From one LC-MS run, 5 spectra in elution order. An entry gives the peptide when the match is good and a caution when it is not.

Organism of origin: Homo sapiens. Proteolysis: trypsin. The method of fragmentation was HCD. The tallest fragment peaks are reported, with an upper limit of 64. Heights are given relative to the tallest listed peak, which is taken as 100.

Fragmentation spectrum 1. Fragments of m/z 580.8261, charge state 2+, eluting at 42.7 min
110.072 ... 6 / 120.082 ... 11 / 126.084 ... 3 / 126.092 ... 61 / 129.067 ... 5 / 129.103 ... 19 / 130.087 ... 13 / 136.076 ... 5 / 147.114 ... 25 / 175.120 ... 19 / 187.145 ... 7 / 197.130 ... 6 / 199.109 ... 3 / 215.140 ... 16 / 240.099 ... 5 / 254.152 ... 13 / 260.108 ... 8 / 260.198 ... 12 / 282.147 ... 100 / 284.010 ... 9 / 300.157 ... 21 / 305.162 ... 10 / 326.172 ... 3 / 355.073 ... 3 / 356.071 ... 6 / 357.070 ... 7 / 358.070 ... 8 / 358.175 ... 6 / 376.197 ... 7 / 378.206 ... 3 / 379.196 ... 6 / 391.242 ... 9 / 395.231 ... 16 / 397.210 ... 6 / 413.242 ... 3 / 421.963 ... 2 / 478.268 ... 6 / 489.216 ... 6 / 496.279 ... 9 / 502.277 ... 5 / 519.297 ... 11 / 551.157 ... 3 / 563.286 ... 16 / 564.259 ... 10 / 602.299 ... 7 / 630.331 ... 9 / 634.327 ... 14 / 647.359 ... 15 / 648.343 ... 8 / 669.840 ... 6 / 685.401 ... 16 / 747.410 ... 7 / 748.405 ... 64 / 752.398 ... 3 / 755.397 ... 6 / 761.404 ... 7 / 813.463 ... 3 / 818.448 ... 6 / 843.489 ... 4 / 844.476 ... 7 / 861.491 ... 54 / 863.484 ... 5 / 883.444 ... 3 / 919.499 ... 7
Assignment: [Acetyl]-EKLTQQMIK - high
Calculated mass: 1159.6271 Da
Mass error: +9.1 ppm
Share of listed intensity explained: 57%
Protein's organism: Homo sapiens
Fragment matches:
110.072 ... 6 <?> / 120.082 ... 11 <?> / 126.084 ... 3 <?> / 126.092 ... 61 <?> / 129.067 ... 5 <?> / 129.103 ... 19 <y1-H2O> / 130.087 ... 13 <y1-NH3> / 136.076 ... 5 <?> / 147.114 ... 25 <y1> / 175.120 ... 19 <?> / 187.145 ... 7 <internal-LT-CO> / 197.130 ... 6 <internal-LT-H2O> / 199.109 ... 3 <?> / 215.140 ... 16 <internal-LT> / 240.099 ... 5 <?> / 254.152 ... 13 <?> / 260.108 ... 8 <internal-QM> / 260.198 ... 12 <y2> / 282.147 ... 100 <b2-H2O> / 284.010 ... 9 <?> / 300.157 ... 21 <b2> / 305.162 ... 10 <?> / 326.172 ... 3 <?> / 355.073 ... 3 <?> / 356.071 ... 6 <?> / 357.070 ... 7 <?> / 358.070 ... 8 <?> / 358.175 ... 6 <internal-TQQ> / 376.197 ... 7 <?> / 378.206 ... 3 <?> / 379.196 ... 6 <?> / 391.242 ... 9 <y3> / 395.231 ... 16 <b3-H2O> / 397.210 ... 6 <?> / 413.242 ... 3 <b3> / 421.963 ... 2 <?> / 478.268 ... 6 <?> / 489.216 ... 6 <internal-TQQM> / 496.279 ... 9 <b4-H2O> / 502.277 ... 5 <y4-NH3> / 519.297 ... 11 <y4> / 551.157 ... 3 <?> / 563.286 ... 16 <?> / 564.259 ... 10 <?> / 602.299 ... 7 <?> / 630.331 ... 9 <y5-NH3> / 634.327 ... 14 <?> / 647.359 ... 15 <y5> / 648.343 ... 8 <?> / 669.840 ... 6 <?> / 685.401 ... 16 <?> / 747.410 ... 7 <?> / 748.405 ... 64 <y6> / 752.398 ... 3 <b6-H2O> / 755.397 ... 6 <?> / 761.404 ... 7 <?> / 813.463 ... 3 <?> / 818.448 ... 6 <?> / 843.489 ... 4 <?> / 844.476 ... 7 <?> / 861.491 ... 54 <y7> / 863.484 ... 5 <?> / 883.444 ... 3 <b7-H2O> / 919.499 ... 7 <?>

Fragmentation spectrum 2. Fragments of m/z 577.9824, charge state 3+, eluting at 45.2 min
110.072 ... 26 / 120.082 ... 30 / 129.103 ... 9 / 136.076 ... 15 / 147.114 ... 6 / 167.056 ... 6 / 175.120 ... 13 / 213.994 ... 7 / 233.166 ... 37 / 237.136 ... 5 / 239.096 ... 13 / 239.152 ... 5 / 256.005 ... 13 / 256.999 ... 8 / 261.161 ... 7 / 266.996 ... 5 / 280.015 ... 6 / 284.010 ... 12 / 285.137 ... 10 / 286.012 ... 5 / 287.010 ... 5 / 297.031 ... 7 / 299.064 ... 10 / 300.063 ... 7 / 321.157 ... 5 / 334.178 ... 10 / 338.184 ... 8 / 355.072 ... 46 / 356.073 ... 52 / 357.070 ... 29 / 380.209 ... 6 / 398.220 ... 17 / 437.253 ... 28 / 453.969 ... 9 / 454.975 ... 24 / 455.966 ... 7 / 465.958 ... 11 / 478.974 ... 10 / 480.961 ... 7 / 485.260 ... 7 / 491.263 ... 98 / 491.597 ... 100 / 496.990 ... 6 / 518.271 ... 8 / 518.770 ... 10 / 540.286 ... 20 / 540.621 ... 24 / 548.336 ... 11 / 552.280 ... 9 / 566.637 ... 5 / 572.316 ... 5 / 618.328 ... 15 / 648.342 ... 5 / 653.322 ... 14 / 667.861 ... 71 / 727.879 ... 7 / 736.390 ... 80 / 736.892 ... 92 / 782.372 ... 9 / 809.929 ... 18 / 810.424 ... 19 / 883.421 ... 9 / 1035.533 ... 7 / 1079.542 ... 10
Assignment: LFHVRPVTQ[Deamidated]TDVYR - high
Calculated mass: 1730.9104 Da
Mass error: +8.6 ppm
Share of listed intensity explained: 65%
Protein's organism: Homo sapiens
Fragment matches:
110.072 ... 26 <imm. H> / 120.082 ... 30 <imm. F> / 129.103 ... 9 <?> / 136.076 ... 15 <imm. Y> / 147.114 ... 6 <?> / 167.056 ... 6 <?> / 175.120 ... 13 <y1> / 213.994 ... 7 <?> / 233.166 ... 37 <a2> / 237.136 ... 5 <?> / 239.096 ... 13 <?> / 239.152 ... 5 <?> / 256.005 ... 13 <?> / 256.999 ... 8 <?> / 261.161 ... 7 <b2> / 266.996 ... 5 <?> / 280.015 ... 6 <?> / 284.010 ... 12 <?> / 285.137 ... 10 <?> / 286.012 ... 5 <?> / 287.010 ... 5 <?> / 297.031 ... 7 <?> / 299.064 ... 10 <?> / 300.063 ... 7 <?> / 321.157 ... 5 <y2-NH3> / 334.178 ... 10 <?> / 338.184 ... 8 <y2> / 355.072 ... 46 <?> / 356.073 ... 52 <?> / 357.070 ... 29 <?> / 380.209 ... 6 <b3-H2O> / 398.220 ... 17 <b3> / 437.253 ... 28 <y3> / 453.969 ... 9 <?> / 454.975 ... 24 <?> / 455.966 ... 7 <?> / 465.958 ... 11 <?> / 478.974 ... 10 <?> / 480.961 ... 7 <?> / 485.260 ... 7 <?> / 491.263 ... 98 <y12+++> / 491.597 ... 100 <y12+++ 13C> / 496.990 ... 6 <?> / 518.271 ... 8 <?> / 518.770 ... 10 <?> / 540.286 ... 20 <y13+++> / 540.621 ... 24 <y13+++ 13C> / 548.336 ... 11 <?> / 552.280 ... 9 <y4> / 566.637 ... 5 <?> / 572.316 ... 5 <?> / 618.328 ... 15 <y10++> / 648.342 ... 5 <b11++> / 653.322 ... 14 <?> / 667.861 ... 71 <y11++> / 727.879 ... 7 <y12-NH3++> / 736.390 ... 80 <y12++> / 736.892 ... 92 <y12++ 13C> / 782.372 ... 9 <y6> / 809.929 ... 18 <y13++> / 810.424 ... 19 <y13++ 13C> / 883.421 ... 9 <y7> / 1035.533 ... 7 <?> / 1079.542 ... 10 <y9>

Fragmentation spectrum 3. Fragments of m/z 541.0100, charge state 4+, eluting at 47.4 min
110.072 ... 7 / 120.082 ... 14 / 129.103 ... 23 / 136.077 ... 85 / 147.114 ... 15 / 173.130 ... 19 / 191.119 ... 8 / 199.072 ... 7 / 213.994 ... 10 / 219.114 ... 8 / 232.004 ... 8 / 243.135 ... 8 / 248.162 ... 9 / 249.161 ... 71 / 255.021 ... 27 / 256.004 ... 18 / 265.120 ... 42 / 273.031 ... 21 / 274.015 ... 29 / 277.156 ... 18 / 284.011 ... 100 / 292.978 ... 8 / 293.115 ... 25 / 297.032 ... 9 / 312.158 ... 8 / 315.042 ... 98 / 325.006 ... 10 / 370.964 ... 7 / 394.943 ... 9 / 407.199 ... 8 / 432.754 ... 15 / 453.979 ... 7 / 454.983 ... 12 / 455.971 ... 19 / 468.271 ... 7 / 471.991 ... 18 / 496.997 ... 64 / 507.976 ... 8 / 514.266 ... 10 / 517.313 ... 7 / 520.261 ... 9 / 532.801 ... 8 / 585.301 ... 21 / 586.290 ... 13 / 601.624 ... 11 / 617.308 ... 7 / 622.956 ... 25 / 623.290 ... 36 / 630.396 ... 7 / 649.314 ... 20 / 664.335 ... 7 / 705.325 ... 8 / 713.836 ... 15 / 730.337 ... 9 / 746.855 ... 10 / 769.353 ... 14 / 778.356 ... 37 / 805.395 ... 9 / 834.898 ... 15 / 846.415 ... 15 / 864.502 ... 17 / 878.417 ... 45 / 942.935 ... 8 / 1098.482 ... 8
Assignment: IYESIEEAKSEAM[Oxidation]KEMEK - high
Calculated mass: 2159.9966 Da
Mass error: +6.6 ppm
Share of listed intensity explained: 32%
Protein's organism: Homo sapiens
Fragment matches:
110.072 ... 7 <?> / 120.082 ... 14 <?> / 129.103 ... 23 <y1-H2O> / 136.077 ... 85 <imm. Y> / 147.114 ... 15 <y1> / 173.130 ... 19 <?> / 191.119 ... 8 <?> / 199.072 ... 7 <?> / 213.994 ... 10 <?> / 219.114 ... 8 <?> / 232.004 ... 8 <?> / 243.135 ... 8 <?> / 248.162 ... 9 <?> / 249.161 ... 71 <a2> / 255.021 ... 27 <?> / 256.004 ... 18 <?> / 265.120 ... 42 <?> / 273.031 ... 21 <?> / 274.015 ... 29 <?> / 277.156 ... 18 <b2> / 284.011 ... 100 <?> / 292.978 ... 8 <?> / 293.115 ... 25 <?> / 297.032 ... 9 <?> / 312.158 ... 8 <?> / 315.042 ... 98 <?> / 325.006 ... 10 <?> / 370.964 ... 7 <?> / 394.943 ... 9 <?> / 407.199 ... 8 <y3> / 432.754 ... 15 <?> / 453.979 ... 7 <?> / 454.983 ... 12 <?> / 455.971 ... 19 <?> / 468.271 ... 7 <?> / 471.991 ... 18 <?> / 496.997 ... 64 <?> / 507.976 ... 8 <?> / 514.266 ... 10 <?> / 517.313 ... 7 <?> / 520.261 ... 9 <?> / 532.801 ... 8 <?> / 585.301 ... 21 <?> / 586.290 ... 13 <?> / 601.624 ... 11 <?> / 617.308 ... 7 <?> / 622.956 ... 25 <?> / 623.290 ... 36 <?> / 630.396 ... 7 <?> / 649.314 ... 20 <y11++> / 664.335 ... 7 <y5> / 705.325 ... 8 <y12-NH3++> / 713.836 ... 15 <y12++> / 730.337 ... 9 <?> / 746.855 ... 10 <?> / 769.353 ... 14 <y13-H2O++> / 778.356 ... 37 <y13++> / 805.395 ... 9 <?> / 834.898 ... 15 <y14++> / 846.415 ... 15 <y15-CH4SO++> / 864.502 ... 17 <?> / 878.417 ... 45 <y15++> / 942.935 ... 8 <y16++> / 1098.482 ... 8 <y9>

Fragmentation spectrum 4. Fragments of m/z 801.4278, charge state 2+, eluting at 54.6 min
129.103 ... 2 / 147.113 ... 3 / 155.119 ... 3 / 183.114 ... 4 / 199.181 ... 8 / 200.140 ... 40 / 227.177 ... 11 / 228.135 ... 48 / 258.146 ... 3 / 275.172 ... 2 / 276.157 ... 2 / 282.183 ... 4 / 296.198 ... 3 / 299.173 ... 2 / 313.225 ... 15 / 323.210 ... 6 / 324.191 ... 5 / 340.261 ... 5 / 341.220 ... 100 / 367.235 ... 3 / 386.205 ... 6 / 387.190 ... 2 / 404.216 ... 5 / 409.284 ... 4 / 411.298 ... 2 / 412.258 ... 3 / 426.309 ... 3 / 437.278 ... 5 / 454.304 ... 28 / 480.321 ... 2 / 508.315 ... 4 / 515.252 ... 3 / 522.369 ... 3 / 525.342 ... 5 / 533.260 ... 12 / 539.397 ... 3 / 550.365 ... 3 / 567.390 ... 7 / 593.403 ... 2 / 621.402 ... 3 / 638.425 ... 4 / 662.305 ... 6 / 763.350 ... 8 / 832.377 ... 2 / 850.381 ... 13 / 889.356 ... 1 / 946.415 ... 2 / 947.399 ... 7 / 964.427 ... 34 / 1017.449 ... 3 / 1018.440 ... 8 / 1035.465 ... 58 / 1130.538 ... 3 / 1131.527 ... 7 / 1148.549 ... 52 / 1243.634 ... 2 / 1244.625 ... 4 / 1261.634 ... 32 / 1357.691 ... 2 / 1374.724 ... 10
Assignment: NLLLLANSTEEQQ[Deamidated]K - medium / NLLLLANSTEEQ[Deamidated]QK - very low
The site of the modification is ambiguous.
Protein's organism: Homo sapiens
Fragment matches for the leading candidate:
129.103 ... 2 <y1-H2O> / 147.113 ... 3 <y1> / 155.119 ... 3 <?> / 183.114 ... 4 <?> / 199.181 ... 8 <internal-LL-CO> / 200.140 ... 40 <a2> / 227.177 ... 11 <internal-LL> / 228.135 ... 48 <b2> / 258.146 ... 3 <y2-H2O> / 275.172 ... 2 <?> / 276.157 ... 2 <y2> / 282.183 ... 4 <?> / 296.198 ... 3 <?> / 299.173 ... 2 <internal-LAN> / 313.225 ... 15 <a3> / 323.210 ... 6 <b3-H2O> / 324.191 ... 5 <b3-NH3> / 340.261 ... 5 <internal-LLL> / 341.220 ... 100 <b3> / 367.235 ... 3 <?> / 386.205 ... 6 <y3-H2O> / 387.190 ... 2 <y3-NH3> / 404.216 ... 5 <y3> / 409.284 ... 4 <?> / 411.298 ... 2 <internal-LLLA> / 412.258 ... 3 <internal-LLAN> / 426.309 ... 3 <a4> / 437.278 ... 5 <b4-NH3> / 454.304 ... 28 <b4> / 480.321 ... 2 <?> / 508.315 ... 4 <?> / 515.252 ... 3 <y4-H2O> / 522.369 ... 3 <?> / 525.342 ... 5 <?> / 533.260 ... 12 <y4> / 539.397 ... 3 <a5> / 550.365 ... 3 <b5-NH3> / 567.390 ... 7 <b5> / 593.403 ... 2 <?> / 621.402 ... 3 <b6-NH3> / 638.425 ... 4 <b6> / 662.305 ... 6 <y5> / 763.350 ... 8 <y6> / 832.377 ... 2 <y7-H2O> / 850.381 ... 13 <y7> / 889.356 ... 1 <?> / 946.415 ... 2 <y8-H2O> / 947.399 ... 7 <y8-NH3> / 964.427 ... 34 <y8> / 1017.449 ... 3 <y9-H2O> / 1018.440 ... 8 <y9-NH3> / 1035.465 ... 58 <y9> / 1130.538 ... 3 <y10-H2O> / 1131.527 ... 7 <y10-NH3> / 1148.549 ... 52 <y10> / 1243.634 ... 2 <y11-H2O> / 1244.625 ... 4 <?> / 1261.634 ... 32 <y11> / 1357.691 ... 2 <y12-NH3> / 1374.724 ... 10 <y12>

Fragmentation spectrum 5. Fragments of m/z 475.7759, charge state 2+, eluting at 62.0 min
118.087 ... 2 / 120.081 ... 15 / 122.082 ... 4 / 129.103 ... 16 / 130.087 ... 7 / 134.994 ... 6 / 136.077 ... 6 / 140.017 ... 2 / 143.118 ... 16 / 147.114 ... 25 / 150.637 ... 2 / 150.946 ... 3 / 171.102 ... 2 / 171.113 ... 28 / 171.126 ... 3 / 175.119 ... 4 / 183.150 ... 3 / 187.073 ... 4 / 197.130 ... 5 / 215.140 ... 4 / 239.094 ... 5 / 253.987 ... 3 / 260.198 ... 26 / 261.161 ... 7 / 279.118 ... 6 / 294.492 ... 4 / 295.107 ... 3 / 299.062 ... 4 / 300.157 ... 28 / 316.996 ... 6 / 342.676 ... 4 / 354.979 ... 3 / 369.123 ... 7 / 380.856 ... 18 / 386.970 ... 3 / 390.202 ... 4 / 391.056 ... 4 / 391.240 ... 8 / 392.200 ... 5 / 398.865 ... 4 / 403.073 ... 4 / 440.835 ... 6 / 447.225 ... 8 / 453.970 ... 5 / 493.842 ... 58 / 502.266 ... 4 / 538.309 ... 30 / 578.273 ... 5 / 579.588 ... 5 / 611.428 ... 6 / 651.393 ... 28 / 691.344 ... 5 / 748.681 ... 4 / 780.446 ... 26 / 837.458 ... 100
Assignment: LGEIFMLK - high
Calculated mass: 949.5307 Da
Mass error: +6.9 ppm
Share of listed intensity explained: 60%
Protein's organism: Homo sapiens
Fragment matches:
118.087 ... 2 <?> / 120.081 ... 15 <imm. F> / 122.082 ... 4 <?> / 129.103 ... 16 <y1-H2O> / 130.087 ... 7 <y1-NH3> / 134.994 ... 6 <?> / 136.077 ... 6 <?> / 140.017 ... 2 <?> / 143.118 ... 16 <a2> / 147.114 ... 25 <y1> / 150.637 ... 2 <?> / 150.946 ... 3 <?> / 171.102 ... 2 <?> / 171.113 ... 28 <b2> / 171.126 ... 3 <?> / 175.119 ... 4 <?> / 183.150 ... 3 <?> / 187.073 ... 4 <internal-GE> / 197.130 ... 5 <?> / 215.140 ... 4 <?> / 239.094 ... 5 <?> / 253.987 ... 3 <?> / 260.198 ... 26 <y2> / 261.161 ... 7 <internal-IF> / 279.118 ... 6 <internal-FM> / 294.492 ... 4 <?> / 295.107 ... 3 <?> / 299.062 ... 4 <?> / 300.157 ... 28 <b3> / 316.996 ... 6 <?> / 342.676 ... 4 <?> / 354.979 ... 3 <?> / 369.123 ... 7 <?> / 380.856 ... 18 <?> / 386.970 ... 3 <?> / 390.202 ... 4 <internal-EIF> / 391.056 ... 4 <?> / 391.240 ... 8 <y3> / 392.200 ... 5 <internal-IFM> / 398.865 ... 4 <?> / 403.073 ... 4 <?> / 440.835 ... 6 <?> / 447.225 ... 8 <internal-GEIF> / 453.970 ... 5 <?> / 493.842 ... 58 <?> / 502.266 ... 4 <?> / 538.309 ... 30 <y4> / 578.273 ... 5 <?> / 579.588 ... 5 <?> / 611.428 ... 6 <?> / 651.393 ... 28 <y5> / 691.344 ... 5 <?> / 748.681 ... 4 <?> / 780.446 ... 26 <?> / 837.458 ... 100 <y7>